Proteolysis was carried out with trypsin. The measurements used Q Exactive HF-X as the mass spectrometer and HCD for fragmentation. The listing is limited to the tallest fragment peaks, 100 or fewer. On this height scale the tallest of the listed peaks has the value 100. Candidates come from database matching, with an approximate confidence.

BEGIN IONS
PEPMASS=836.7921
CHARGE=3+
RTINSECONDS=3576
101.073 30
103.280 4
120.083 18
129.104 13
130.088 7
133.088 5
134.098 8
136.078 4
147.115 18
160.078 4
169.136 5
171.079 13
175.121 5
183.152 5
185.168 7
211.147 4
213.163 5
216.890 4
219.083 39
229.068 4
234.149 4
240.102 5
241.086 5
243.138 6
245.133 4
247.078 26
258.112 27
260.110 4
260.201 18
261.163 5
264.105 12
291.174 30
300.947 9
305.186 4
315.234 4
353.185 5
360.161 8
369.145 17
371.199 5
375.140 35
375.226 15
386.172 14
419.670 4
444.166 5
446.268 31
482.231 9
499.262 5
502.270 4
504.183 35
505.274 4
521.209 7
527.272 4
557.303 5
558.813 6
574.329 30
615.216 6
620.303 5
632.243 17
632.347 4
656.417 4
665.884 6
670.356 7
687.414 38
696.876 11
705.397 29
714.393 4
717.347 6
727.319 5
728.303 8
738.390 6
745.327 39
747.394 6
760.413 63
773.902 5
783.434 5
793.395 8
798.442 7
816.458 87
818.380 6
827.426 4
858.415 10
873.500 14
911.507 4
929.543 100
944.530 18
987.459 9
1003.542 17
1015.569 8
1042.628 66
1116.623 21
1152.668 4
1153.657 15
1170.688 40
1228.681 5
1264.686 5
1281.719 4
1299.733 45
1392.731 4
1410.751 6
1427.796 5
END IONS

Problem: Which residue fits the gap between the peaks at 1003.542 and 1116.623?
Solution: The difference is 113.081, which corresponds to leucine or isoleucine (L/I), residue mass 113.084.

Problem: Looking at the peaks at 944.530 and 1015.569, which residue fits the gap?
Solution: A gap of 71.039 fits alanine (A), residue mass 71.037.

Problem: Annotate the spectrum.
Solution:
immonium F: 120.08
y1-H2O: 129.10
y1-NH3: 130.09
immonium Y: 136.08
y1: 147.12
y2: 234.15
y3: 305.19
b9^2: 502.27
b10^2: 558.81
b11^2: 632.35
y13^2: 696.88
b13-H2O^2: 738.39
b13^2: 747.39
y7: 760.41
b14-H2O^2: 773.90
b7: 793.40
y8: 873.50
y9: 944.53
b9: 1003.54
y10: 1015.57
b10: 1116.62
b12: 1392.73

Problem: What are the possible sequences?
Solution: IRYGDSTPILFETAAIPMNIASK
Confidence: 99%
Likely co-fragmented peptide: DMQEQLIELQADLK, 2+, precursor 837.44. Ions: b2 247.08, y2 260.20, b3 375.14, y3 375.23, y4 446.27, b4 504.18, y5 574.33, b5 632.24, y6 687.41, b6 745.33, y7 816.46, b7 858.42, y8 929.54, b8 987.46, y9 1042.63, y10 1170.69, y11 1299.73, y12 1427.80